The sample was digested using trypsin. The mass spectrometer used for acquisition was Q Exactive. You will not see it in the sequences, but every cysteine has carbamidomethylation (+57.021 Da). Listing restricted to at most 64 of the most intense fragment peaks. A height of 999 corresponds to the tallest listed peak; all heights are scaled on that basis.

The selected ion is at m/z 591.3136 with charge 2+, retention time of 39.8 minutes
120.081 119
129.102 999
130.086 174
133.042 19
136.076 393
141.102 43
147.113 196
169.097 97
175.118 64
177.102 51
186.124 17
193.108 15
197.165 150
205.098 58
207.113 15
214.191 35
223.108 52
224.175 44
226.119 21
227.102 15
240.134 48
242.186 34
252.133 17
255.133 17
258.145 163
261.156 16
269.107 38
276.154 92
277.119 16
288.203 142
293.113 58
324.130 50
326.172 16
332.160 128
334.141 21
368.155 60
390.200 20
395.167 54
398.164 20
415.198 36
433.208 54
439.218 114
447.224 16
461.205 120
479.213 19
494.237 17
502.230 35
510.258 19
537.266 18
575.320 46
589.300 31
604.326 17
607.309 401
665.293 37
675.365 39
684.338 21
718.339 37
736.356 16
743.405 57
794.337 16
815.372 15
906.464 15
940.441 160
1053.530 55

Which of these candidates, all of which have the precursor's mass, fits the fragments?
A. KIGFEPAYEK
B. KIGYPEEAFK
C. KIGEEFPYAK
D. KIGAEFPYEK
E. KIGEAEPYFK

(A)
Matched b and y ions by option: 12 for A, 4 for B, 4 for C, 8 for D and 4 for E.

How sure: firm, 99%
Peak identities:
| m/z | ion |
|---|---|
| 120.081 | imm F |
| 129.102 | y1-H2O |
| 130.086 | y1-NH3 |
| 136.076 | imm Y |
| 141.102 | PA-CO internal |
| 147.113 | y1 |
| 169.097 | PA internal |
| 177.102 | GF-CO internal |
| 205.098 | GF internal |
| 214.191 | a2 |
| 224.175 | b2-H2O |
| 227.102 | EP internal |
| 242.186 | b2 |
| 258.145 | y2-H2O |
| 276.154 | y2 |
| 277.119 | FE internal |
| 293.113 | YE internal |
| 332.160 | PAY internal |
| 334.141 | GFE internal |
| 433.208 | y7-H2O^2 |
| 439.218 | y3 |
| 447.224 | IGFE internal |
| 461.205 | EPAY internal |
| 510.258 | y4 |
| 575.320 | b5 |
| 589.300 | y5-H2O |
| 607.309 | y5 |
| 718.339 | y6-H2O |
| 736.356 | y6 |
| 743.405 | b7 |
| 906.464 | b8 |
| 940.441 | y8 |
| 1053.530 | y9 |
Likely also present: TEHMFFNEK, 2+, precursor 591.76. Ions: b3 368.155, y3 390.200, y4 537.266, y5 684.338, y6 815.372